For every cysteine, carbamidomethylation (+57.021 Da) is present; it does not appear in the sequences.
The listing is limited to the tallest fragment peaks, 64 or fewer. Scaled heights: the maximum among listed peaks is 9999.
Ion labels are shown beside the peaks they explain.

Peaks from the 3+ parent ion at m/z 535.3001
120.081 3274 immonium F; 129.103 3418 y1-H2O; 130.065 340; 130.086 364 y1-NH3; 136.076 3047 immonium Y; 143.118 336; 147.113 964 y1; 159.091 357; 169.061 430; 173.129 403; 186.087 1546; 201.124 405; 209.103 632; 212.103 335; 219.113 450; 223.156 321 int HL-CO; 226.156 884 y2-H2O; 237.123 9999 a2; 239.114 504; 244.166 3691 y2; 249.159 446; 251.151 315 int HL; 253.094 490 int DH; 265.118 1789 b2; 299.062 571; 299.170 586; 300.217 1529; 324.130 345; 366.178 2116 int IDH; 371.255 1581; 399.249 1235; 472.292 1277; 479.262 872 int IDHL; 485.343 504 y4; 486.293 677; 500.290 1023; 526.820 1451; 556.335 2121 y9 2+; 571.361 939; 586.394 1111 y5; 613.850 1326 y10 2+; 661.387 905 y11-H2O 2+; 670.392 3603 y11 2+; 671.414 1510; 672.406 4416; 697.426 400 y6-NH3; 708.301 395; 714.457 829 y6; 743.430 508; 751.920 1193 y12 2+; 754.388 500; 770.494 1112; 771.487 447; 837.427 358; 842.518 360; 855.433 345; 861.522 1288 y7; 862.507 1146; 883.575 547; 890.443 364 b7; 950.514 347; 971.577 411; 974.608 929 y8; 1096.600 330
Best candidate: TYIDHLFQTIKPK (99%)
Modified residues: none | Chemical formula: C76H118N18O20 | Theoretical neutral mass: 1602.8770 Da | Share of listed intensity explained: 60% | Bond coverage: 11 of 12 | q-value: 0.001 | From protein: 5'-3' exoribonuclease 1 (XRN1, P22147) | Residues: 66-78 | Species: Saccharomyces cerevisiae | Precursor neutral mass: 1602.878 Da | Peptide ends: one end was not made by the enzyme | Residues the ladder does not order: I10-K11

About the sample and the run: Species: Saccharomyces cerevisiae. Recorded for this sample: treatment: anti-FLAG pull-down (bait Xrn1-FLAG); extract: SDS-PAGE in-gel tryptic digest. Protease used: trypsin. MS2 spectra: HCD, acquired on Q Exactive.